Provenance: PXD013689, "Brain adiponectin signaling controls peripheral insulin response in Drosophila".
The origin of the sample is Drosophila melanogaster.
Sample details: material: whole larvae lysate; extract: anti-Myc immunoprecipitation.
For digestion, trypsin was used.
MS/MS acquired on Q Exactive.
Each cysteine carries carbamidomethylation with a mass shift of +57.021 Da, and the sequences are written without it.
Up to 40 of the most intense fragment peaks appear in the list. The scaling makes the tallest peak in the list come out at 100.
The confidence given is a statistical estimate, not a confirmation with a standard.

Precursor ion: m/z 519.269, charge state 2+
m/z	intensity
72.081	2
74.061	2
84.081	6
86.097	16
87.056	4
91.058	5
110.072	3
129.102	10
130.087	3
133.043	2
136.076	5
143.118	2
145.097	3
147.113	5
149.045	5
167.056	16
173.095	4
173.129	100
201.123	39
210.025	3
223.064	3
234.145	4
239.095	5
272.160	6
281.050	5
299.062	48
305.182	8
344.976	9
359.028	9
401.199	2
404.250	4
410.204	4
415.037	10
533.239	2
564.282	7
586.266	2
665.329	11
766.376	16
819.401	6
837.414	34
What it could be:
1. SLATTCVASK [0.99]
PTMs: only the fixed ones | Formula: C42H76N12O16S | Monoisotopic mass: 1036.5223 Da | Cleavages seen: 8 of 9 | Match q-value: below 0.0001 | Residues whose order the peaks leave open: S1-L2
Marked peaks:
m/z 72.08: imm V
m/z 74.06: imm T
m/z 84.08: imm K-NH3
m/z 86.10: imm L/I
m/z 129.10: y1-H2O
m/z 130.09: y1-NH3
m/z 133.04: imm C(cam)
m/z 147.11: y1
m/z 173.13: a2
m/z 201.12: b2
m/z 234.15: y2
m/z 272.16: b3
m/z 305.18: y3
m/z 404.25: y4
m/z 410.20: y8-H2O(2+)
m/z 564.28: y5
m/z 665.33: y6
m/z 766.38: y7
m/z 819.40: y8-H2O
m/z 837.41: y8